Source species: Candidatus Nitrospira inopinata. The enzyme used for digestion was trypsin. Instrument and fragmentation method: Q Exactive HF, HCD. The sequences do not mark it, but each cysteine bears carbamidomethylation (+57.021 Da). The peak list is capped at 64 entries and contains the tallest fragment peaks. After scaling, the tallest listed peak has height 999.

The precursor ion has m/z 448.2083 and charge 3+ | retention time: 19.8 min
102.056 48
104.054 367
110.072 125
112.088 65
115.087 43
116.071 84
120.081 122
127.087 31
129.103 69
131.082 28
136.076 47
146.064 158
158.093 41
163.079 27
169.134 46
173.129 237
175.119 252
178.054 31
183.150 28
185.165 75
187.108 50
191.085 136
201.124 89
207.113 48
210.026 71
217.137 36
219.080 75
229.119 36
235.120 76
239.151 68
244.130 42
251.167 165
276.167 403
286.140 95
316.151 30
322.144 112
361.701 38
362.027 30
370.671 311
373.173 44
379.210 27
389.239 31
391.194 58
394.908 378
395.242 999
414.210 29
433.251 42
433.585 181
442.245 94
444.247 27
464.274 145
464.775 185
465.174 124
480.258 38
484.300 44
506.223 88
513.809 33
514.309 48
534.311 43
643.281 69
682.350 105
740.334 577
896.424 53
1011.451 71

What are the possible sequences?
1) MSIDGVPHDDTR - 99%

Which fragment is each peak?
y1 at 175.119, y2 at 276.167, y3 at 391.194, y4 at 506.223, y5 at 643.281, y5(2+) at 322.144, y6 at 740.334, y6(2+) at 370.671, y8 at 896.424, y9 at 1011.451, b2 at 219.080, y1-NH3 at 158.093, a2 at 191.085, internal IDG at 286.140, internal SID at 316.151, internal SIDG at 373.173, internal PHDD at 465.174, imm. M at 104.054, imm. H at 110.072, imm. R-NH3 at 112.088